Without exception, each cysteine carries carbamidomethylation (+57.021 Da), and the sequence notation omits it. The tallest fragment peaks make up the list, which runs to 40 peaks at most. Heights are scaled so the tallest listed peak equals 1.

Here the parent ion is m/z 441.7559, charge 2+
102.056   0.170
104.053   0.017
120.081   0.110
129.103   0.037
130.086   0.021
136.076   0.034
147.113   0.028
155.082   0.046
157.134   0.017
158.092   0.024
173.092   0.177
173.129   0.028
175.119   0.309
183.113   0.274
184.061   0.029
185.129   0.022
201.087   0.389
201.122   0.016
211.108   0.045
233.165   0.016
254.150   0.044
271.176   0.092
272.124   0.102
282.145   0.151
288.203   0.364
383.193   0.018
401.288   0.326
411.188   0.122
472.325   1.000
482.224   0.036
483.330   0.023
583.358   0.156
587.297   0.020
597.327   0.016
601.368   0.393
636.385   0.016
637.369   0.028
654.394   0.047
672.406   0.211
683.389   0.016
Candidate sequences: {"(-17.03)-QVAEAILR": 0.99}
Calculated mass: 881.4971 Da; Precursor mass error: +0.2 ppm; Matched intensity: 90%; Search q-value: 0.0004
Interpreted peaks: 472.325 y4, 601.368 y5, 201.087 internal-AE, 288.203 y2, 401.288 y3, 175.119 y1, 183.113 a2, 672.406 y6, 173.092 internal-AE-CO, 102.056 imm E, 583.358 y5-H2O, 282.145 b3, 411.188 b4, 272.124 internal-AEA, 271.176 y2-NH3, 654.394 y6-H2O, 211.108 b2, 254.150 a3, 482.224 b5, 158.092 y1-NH3, 185.129 internal-AI, 383.193 a4, 157.134 internal-AI-CO

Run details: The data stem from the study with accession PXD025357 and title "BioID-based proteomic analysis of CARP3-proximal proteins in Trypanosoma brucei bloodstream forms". Organism of origin: Trypanosoma brucei. Sample conditions: material: cells; time: bloodstream form. Digestion protease: trypsin. Instrument | Q Exactive. Fragment peaks have been charge-reduced to 1+ wherever their charge could be determined.